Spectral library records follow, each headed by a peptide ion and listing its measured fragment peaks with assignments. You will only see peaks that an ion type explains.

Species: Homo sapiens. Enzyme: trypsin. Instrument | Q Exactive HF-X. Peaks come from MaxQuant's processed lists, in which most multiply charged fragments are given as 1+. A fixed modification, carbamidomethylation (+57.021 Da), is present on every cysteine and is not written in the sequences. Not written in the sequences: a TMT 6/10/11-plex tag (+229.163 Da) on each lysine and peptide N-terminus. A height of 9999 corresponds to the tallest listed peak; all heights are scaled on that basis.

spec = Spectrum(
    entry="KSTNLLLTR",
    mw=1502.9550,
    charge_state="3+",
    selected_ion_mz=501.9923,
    peaks=[(112.087, 436, "imm(R-NH3)"), (158.093, 904, "y1-NH3"), (175.119, 3112, "y1"), (230.171, 5375, "intact tag"), (259.141, 724, "y2-NH3"), (276.168, 311, "y2"), (303.130, 111, "internal-STN"), (337.734, 179, "b2++"), (372.224, 165, "y3-NH3"), (379.253, 129, "b3-H2O++"), (416.214, 131, "internal-STNL"), (559.435, 965, "a1"), (587.429, 428, "b1"), (646.467, 363, "a2"), (729.462, 200, "y6"), (747.515, 360, "a3"), (830.509, 191, "y7"), (861.559, 715, "a4"), (889.553, 4436, "b4"), (917.543, 541, "y8"), (1087.726, 563, "a6"), (1115.721, 2383, "b6"), (1228.813, 609, "b7"), (1503.964, 9999, "parent")]
)
Assignment confidence: 0.99

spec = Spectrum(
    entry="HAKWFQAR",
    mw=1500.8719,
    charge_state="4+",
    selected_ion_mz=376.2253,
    peaks=[(110.071, 573, "imm(H)"), (112.087, 298, "imm(R-NH3)"), (120.081, 6704, "imm(F)"), (157.109, 120, "y1-H2O"), (158.093, 756, "y1-NH3"), (159.092, 3043, "imm(W)"), (175.119, 3174, "y1"), (184.119, 1726, "b1++"), (219.637, 220, "b2++"), (229.130, 177, "y2-NH3"), (230.171, 9999, "intact tag"), (246.157, 629, "y2"), (265.847, 207, "b3+++"), (276.135, 207, "internal-FQ"), (339.235, 1949, "a1"), (357.189, 649, "y3-NH3"), (367.230, 7623, "b1"), (374.216, 1249, "y3"), (429.304, 156, "internal-AK"), (438.267, 569, "b2"), (504.258, 162, "y4-NH3"), (521.284, 1144, "y4"), (532.816, 110, "y6++"), (707.365, 356, "y5"), (767.531, 1890, "a3"), (795.526, 3594, "b3"), (953.610, 850, "a4"), (981.603, 262, "b4")]
)
Assignment confidence: 0.99